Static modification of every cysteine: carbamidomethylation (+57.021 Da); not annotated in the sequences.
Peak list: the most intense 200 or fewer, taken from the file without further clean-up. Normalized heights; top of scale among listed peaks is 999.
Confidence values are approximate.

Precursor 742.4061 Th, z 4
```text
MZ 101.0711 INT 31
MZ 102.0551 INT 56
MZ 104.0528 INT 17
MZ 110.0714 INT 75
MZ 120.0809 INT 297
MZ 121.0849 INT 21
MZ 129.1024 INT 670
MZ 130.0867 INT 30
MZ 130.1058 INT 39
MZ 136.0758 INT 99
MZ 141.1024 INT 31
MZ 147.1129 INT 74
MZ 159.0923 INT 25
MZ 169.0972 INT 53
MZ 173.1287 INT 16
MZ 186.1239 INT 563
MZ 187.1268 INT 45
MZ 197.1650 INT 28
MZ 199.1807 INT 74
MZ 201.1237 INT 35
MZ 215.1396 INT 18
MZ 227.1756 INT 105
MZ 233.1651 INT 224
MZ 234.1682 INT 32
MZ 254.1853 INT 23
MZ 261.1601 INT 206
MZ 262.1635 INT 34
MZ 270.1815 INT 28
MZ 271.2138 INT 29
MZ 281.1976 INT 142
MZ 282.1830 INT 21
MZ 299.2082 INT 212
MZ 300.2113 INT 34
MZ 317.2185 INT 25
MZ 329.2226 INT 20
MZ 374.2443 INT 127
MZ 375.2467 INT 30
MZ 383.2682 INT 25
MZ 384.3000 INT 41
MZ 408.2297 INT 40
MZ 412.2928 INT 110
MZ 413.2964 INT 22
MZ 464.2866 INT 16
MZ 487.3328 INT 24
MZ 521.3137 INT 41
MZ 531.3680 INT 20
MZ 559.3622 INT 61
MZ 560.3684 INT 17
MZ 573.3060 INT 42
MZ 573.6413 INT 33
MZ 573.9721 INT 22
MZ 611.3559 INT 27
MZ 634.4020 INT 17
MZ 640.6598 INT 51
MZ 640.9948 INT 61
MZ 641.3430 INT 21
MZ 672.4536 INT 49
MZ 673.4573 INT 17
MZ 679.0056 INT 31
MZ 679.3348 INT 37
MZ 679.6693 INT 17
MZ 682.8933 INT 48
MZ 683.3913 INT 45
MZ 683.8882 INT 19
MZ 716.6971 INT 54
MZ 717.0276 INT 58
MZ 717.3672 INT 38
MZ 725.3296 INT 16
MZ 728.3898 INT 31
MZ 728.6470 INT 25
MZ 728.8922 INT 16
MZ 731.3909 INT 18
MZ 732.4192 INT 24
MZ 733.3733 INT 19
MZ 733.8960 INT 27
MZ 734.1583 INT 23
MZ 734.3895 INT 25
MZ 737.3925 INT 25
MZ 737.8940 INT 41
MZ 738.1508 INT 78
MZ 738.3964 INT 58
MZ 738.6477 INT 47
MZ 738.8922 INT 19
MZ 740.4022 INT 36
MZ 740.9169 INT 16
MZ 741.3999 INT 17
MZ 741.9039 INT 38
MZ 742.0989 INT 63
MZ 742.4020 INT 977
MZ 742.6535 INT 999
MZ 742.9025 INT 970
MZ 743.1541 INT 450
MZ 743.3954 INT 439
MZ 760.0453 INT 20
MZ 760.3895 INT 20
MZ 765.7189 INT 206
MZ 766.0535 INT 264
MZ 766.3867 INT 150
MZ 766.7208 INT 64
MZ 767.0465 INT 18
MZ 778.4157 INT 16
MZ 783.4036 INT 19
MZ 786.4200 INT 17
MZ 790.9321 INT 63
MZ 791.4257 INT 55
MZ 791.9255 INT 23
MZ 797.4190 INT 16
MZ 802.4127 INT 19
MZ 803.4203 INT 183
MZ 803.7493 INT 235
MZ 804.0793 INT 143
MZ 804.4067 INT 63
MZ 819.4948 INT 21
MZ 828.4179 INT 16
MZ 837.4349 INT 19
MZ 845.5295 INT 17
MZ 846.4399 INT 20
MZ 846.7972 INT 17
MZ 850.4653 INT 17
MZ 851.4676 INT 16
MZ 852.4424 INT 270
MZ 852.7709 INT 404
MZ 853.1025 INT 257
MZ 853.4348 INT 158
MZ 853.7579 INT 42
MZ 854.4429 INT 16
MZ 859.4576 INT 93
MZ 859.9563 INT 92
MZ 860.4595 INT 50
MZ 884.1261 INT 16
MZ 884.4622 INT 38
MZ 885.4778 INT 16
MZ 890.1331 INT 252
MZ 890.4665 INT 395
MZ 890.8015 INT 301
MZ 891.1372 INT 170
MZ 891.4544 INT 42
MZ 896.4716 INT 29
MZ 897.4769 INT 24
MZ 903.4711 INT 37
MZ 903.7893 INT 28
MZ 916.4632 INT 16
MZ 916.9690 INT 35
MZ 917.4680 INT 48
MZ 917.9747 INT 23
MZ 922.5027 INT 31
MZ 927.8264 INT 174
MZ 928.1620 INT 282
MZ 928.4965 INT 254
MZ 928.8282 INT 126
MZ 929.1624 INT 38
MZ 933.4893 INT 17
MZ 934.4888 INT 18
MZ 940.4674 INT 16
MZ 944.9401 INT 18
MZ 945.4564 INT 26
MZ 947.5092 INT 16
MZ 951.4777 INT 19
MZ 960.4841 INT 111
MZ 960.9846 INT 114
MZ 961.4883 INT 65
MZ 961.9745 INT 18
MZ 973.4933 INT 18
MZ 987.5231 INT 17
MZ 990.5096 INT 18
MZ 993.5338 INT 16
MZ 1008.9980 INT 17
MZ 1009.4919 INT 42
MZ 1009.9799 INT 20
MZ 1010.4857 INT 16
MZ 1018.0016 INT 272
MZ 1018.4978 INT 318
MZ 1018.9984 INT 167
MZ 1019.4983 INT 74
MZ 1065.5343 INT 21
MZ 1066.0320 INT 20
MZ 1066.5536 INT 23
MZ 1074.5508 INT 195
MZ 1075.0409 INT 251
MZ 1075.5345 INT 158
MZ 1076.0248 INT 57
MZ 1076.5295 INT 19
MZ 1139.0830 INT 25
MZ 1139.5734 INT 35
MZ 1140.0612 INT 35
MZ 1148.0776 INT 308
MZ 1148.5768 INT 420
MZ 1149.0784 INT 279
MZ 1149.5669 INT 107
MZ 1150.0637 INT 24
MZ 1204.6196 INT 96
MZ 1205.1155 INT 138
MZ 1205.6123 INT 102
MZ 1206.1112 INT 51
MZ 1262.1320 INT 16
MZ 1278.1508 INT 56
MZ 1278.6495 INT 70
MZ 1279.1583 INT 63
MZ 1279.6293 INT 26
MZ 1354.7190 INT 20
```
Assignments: 147.1129 = y1 +K, 317.2185 = y3 +GL, 464.2866 = y4 +F, 611.3559 = y5 +F, 740.4022 = y6 +E, 682.8933 = y11^2+, 790.9321 = y13^2+ +TD, 859.4576 = y14^2+ +H, 573.3060 = y14^3+, 916.9690 = y15^2+ +D, 960.4841 = y16^2+ +S, 640.6598 = y16^3+, 1018.0016 = y17^2+ +D, 679.0056 = y17^3+, 1074.5508 = y18^2+ +I, 716.6971 = y18^3+, 1148.0776 = y19^2+ +F, 765.7189 = y19^3+, 1204.6196 = y20^2+ +I, 803.4203 = y20^3+, 1278.1508 = y21^2+ +F, 852.4424 = y21^3+, 890.1331 = y22^3+ +L, 927.8264 = y23^3+ +I, 186.1239 = b2 +GK, 299.2082 = b3 +I, 412.2928 = b4 +L, 559.3622 = b5 +F, 672.4536 = b6 +I, 884.1261 = b22^3+, 129.1024 = y1-H2O, 130.0867 = y1-NH3, 731.3909 = y12-H2O^2+, 951.4777 = y16-H2O^2+, 1008.9980 = y17-H2O^2+, 1009.4919 = y17-NH3^2+, 1065.5343 = y18-H2O^2+, 1139.0830 = y19-H2O^2+, 169.0972 = b2-NH3, 281.1976 = b3-H2O, 282.1830 = b3-NH3, 141.1024 = b3-H2O^2+, 271.2138 = a3, 384.3000 = a4, 531.3680 = a5, 737.8940 = parent-H2O^4+, 738.1508 = parent-NH3^4+, 742.4020 = parent^4+, 199.1807 = int(IL-CO), 227.1756 = int(IL), 233.1651 = int(LF-CO), 261.1601 = int(LF), 374.2443 = int(ILF), 408.2297 = int(FIF), 487.3328 = int(ILFI), 521.3137 = int(LFIF), 101.0711 = imm. Q, 102.0551 = imm. E, 110.0714 = imm. H, 120.0809 = imm. F, 121.0849 = imm. F M+1, 130.1058 = y1-H2O M+1, 187.1268 = b2 M+1, 234.1682 = int(LF-CO) M+1, 262.1635 = int(LF) M+1, 300.2113 = b3 M+1, 375.2467 = int(ILF) M+1, 413.2964 = b4 M+1, 560.3684 = b5 M+1, 573.6413 = y14^3+ M+1, 573.9721 = y14^3+ M+2, 640.9948 = y16^3+ M+1, 673.4573 = b6 M+1, 679.3348 = y17^3+ M+1, 679.6693 = y17^3+ M+2, 683.3913 = y11^2+ M+1, 683.8882 = y11^2+ M+2, 717.0276 = y18^3+ M+1, 717.3672 = y18^3+ M+2, 738.3964 = parent-NH3^4+ M+1, 738.6477 = parent-NH3^4+ M+2, 738.8922 = parent-NH3^4+ M+3, 741.3999 = y6 M+1, 742.6535 = parent^4+ M+1, 742.9025 = parent^4+ M+2, 743.1541 = parent^4+ M+3, 766.0535 = y19^3+ M+1, 766.3867 = y19^3+ M+2, 766.7208 = y19^3+ M+3, 803.7493 = y20^3+ M+1, 804.0793 = y20^3+ M+2, 804.4067 = y20^3+ M+3, 852.7709 = y21^3+ M+1, 853.1025 = y21^3+ M+2, 853.4348 = y21^3+ M+3, 859.9563 = y14^2+ M+1, 860.4595 = y14^2+ M+2, 884.4622 = b22^3+ M+1, 890.4665 = y22^3+ M+1, 890.8015 = y22^3+ M+2, 891.1372 = y22^3+ M+3, 917.4680 = y15^2+ M+1, 917.9747 = y15^2+ M+2, 928.1620 = y23^3+ M+1, 928.4965 = y23^3+ M+2, 928.8282 = y23^3+ M+3, 960.9846 = y16^2+ M+1, 961.4883 = y16^2+ M+2, 1018.4978 = y17^2+ M+1, 1018.9984 = y17^2+ M+2, 1019.4983 = y17^2+ M+3, 1066.0320 = y18-H2O^2+ M+1, 1148.5768 = y19^2+ M+1, 1149.0784 = y19^2+ M+2, 1205.1155 = y20^2+ M+1, 1205.6123 = y20^2+ M+2, 1206.1112 = y20^2+ M+3, 1278.6495 = y21^2+ M+1, 1279.1583 = y21^2+ M+2
Peptide call: GKILFIFIDSDHTDNQRILEFFGLK
Chance of being right: 99%
Alternatives: none close
Chemical formula: C139H212N34O38 | Theoretical neutral mass: 2965.5702 Da | Explained intensity: 85% | Backbone bonds with an ion: 17 of 24 | Taxon: Homo sapiens | Measured neutral mass: 2965.595 Da | Residues the ladder does not order: G1-K2, T13-D14, N15-L19, G23-L24

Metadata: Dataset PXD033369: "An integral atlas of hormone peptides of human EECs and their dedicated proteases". Source organism: Homo sapiens. Lysates: urea lysis, methanol/chloroform peptide extraction; supernatants acidified. Reduction/alkylation, Oasis HLB SPE. Nano-LC C18 (Poroshell 50 cm), 95 min gradient, Orbitrap Exploris 480 DDA, stepped HCD. Sample conditions: genotype: PCSK1 and PCSK2 double knockout. Digestion was done with trypsin. The instrument was Orbitrap Exploris 480.